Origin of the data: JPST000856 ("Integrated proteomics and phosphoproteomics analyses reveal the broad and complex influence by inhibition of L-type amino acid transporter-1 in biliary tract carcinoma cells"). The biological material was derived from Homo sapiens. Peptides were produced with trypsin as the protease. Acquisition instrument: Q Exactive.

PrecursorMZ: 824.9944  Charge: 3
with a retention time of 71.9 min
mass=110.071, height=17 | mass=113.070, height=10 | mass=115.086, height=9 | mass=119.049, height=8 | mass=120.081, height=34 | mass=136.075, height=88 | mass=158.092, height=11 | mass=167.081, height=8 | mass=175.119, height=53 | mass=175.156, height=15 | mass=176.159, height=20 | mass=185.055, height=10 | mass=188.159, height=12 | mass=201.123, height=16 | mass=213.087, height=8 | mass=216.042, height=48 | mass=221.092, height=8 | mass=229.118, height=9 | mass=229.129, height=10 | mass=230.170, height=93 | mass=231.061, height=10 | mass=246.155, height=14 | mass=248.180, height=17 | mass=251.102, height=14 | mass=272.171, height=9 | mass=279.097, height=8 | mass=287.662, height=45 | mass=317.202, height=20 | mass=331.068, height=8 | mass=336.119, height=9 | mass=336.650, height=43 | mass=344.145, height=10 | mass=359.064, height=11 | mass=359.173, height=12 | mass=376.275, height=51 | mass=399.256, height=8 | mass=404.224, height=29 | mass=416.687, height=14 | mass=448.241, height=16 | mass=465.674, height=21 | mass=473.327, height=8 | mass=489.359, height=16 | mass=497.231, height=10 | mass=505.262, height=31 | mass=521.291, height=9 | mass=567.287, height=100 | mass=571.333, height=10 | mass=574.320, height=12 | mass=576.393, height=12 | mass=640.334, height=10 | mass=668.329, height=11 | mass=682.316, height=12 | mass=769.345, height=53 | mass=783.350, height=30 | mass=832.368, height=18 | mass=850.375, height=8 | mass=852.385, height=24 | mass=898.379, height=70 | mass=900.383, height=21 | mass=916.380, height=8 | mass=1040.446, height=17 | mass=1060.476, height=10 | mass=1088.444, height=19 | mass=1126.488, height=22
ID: (tmt)-SMGYDDLDY(ph)GM(ox)MSDYGTAR
P(correct): 75%
Close rivals: (tmt)-SMGYDDLDY(ph)GMM(ox)SDYGTAR 25%
The fragments leave the site open.
Protein match: Catenin delta-1 (CTNND1, O60716); Taxon: Homo sapiens; Observed mass: 2471.961 Da
Peak assignments, assuming the first: y5 567.287, tag ion 230.170, imm(Y) 136.075, b6 898.379, y1 175.119, y7 769.345, imm(Y(ph)) 216.042, b3 505.262, b5 783.350, y4 404.224, b8 1126.488, y8 900.383, b1 317.202, y10-CH4SO 1040.446, int. DL-CO 201.123, b2 448.241, y2 246.155, int. YD-CO 251.102, y6 682.316, y1-NH3 158.092, b4 668.329, int. DY(ph) 359.064, y2-NH3 229.129, a4 640.334, int. DD 231.061, int. DDL 344.145, int. GYD 336.119, int. DL 229.118, int. GY 221.092, int. YD 279.097, int. DY(ph)-CO 331.068